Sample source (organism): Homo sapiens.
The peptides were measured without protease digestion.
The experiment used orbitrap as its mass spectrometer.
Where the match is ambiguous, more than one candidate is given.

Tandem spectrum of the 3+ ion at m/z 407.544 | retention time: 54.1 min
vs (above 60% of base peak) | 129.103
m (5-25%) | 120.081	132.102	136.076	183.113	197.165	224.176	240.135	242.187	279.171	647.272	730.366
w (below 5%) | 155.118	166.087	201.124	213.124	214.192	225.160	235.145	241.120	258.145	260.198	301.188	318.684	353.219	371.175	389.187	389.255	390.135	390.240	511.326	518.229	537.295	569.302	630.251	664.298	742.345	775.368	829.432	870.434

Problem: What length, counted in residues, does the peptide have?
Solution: 10 residues.

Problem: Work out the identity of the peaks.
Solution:
ion	m/z
y1 +L	132.102
b2 +KE	258.145
b3 +M	389.187
b4 +E	518.229
b5 +E	647.272
b6 +K	775.368
y5-17^2+	279.171
b2-18	240.135
b2-17	241.120
b3-18	371.175
b5-17	630.251
b7-18	870.434

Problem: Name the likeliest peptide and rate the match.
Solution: {"KEMEEKISNL": "secure"}

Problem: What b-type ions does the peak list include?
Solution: b2, b3, b4, b5 and b6.

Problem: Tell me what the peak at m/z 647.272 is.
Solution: m/z 647.272 represents b5, namely the first 5 residues (KEMEE), charge 1+.

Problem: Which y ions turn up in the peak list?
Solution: y1.

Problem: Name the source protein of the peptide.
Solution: Ankycorbin (RAI14, Q9P0K7), residues 745 to 754.